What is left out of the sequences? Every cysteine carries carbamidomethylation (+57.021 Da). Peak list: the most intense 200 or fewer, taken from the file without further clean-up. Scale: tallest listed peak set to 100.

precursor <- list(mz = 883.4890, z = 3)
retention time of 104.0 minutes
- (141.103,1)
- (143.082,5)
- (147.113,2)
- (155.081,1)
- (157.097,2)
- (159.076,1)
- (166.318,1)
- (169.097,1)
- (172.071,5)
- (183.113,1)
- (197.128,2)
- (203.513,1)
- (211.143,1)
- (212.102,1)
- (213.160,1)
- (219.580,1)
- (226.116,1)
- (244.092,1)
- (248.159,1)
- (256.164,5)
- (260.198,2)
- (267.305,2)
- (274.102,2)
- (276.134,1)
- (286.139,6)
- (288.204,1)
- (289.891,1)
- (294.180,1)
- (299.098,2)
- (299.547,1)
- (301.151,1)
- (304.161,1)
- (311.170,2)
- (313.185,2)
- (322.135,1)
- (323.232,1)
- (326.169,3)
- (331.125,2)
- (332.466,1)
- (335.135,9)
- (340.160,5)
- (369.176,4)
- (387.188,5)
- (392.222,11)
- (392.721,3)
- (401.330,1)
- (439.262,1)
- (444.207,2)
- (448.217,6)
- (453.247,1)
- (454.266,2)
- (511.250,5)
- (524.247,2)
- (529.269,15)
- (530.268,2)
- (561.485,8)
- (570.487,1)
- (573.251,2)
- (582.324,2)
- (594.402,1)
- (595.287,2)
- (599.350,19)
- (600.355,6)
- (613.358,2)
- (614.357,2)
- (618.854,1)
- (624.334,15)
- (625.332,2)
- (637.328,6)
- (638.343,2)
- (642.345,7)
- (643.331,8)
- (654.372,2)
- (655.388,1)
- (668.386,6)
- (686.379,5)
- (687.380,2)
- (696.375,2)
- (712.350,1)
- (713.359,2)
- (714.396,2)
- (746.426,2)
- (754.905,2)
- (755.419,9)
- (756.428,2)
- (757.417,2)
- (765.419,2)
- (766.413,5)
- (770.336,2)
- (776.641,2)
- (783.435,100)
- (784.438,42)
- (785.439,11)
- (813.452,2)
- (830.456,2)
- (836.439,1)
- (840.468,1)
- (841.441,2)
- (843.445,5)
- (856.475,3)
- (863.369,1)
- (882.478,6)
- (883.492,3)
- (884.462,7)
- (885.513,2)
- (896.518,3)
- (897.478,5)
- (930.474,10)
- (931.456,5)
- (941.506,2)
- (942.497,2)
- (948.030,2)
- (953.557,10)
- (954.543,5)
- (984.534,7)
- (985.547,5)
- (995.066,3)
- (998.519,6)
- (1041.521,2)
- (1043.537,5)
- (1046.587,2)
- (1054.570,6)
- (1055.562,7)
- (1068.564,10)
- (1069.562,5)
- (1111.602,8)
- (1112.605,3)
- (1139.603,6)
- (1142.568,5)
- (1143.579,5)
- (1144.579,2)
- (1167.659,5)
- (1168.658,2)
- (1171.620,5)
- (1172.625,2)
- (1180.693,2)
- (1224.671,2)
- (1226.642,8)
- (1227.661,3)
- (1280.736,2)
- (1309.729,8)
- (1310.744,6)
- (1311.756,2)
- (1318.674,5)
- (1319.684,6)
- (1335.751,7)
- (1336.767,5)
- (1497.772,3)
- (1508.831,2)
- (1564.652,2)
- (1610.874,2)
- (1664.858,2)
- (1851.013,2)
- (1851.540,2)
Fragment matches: 143.08 is b1 | 147.11 is y1 | 159.08 is int SA | 197.13 is int PV | 211.14 is int LP | 212.10 is int PN | 244.09 is int ADG | 256.16 is b2 | 260.20 is y2 | 274.10 is int GDT | 286.14 is int LGD | 313.19 is b3 | 326.17 is int PVE | 331.13 is int SADG | 340.16 is int PNQ | 387.19 is int LGDT | 392.22 is y7++ | 392.72 is y7++ M+1 | 453.25 is int PNQL | 454.27 is int KPVE | 511.25 is b5-H2O | 524.25 is int PSPNQ | 529.27 is b5 | 530.27 is b5 M+1 | 582.32 is y5-NH3 | 599.35 is y5 | 600.36 is y5 M+1 | 624.33 is b6-H2O | 625.33 is b6-H2O M+1 | 637.33 is int PSPNQL | 642.35 is b6 | 686.38 is y6 | 687.38 is y6 M+1 | 746.43 is b14-H2O++ | 755.42 is b7 | 756.43 is b7 M+1 | 765.42 is y7-H2O | 766.41 is y7-NH3 | 783.44 is y7 | 784.44 is y7 M+1 | 785.44 is y7 M+2 | 856.48 is b8 | 883.49 is precursor+++ | 896.52 is y8 | 953.56 is y9 | 995.07 is y19-H2O++ | 1068.56 is y10 | 1069.56 is y10 M+1 | 1139.60 is y11 | 1180.69 is b11 | 1226.64 is y12 | 1309.73 is b12 | 1664.86 is y16
Ranked matches: {"(+43.01)-VLGDTLLTKPVEISADGLPSPNQLK": "confident"}
Chemical formula: C117H198N30O39
Explained intensity: 56%
Precursor neutral mass: 2647.445 Da
Residues the ladder does not order: D4-T5, P10-V11, P21-Q23

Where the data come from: The sample under study is from Homo sapiens. Sample conditions: strain: NB4; material: cells; medium: RPMI-1640; method: label-free nanoLC-MS/MS, Q Exactive, Top10 HCD. Protease used: trypsin. These are HCD spectra.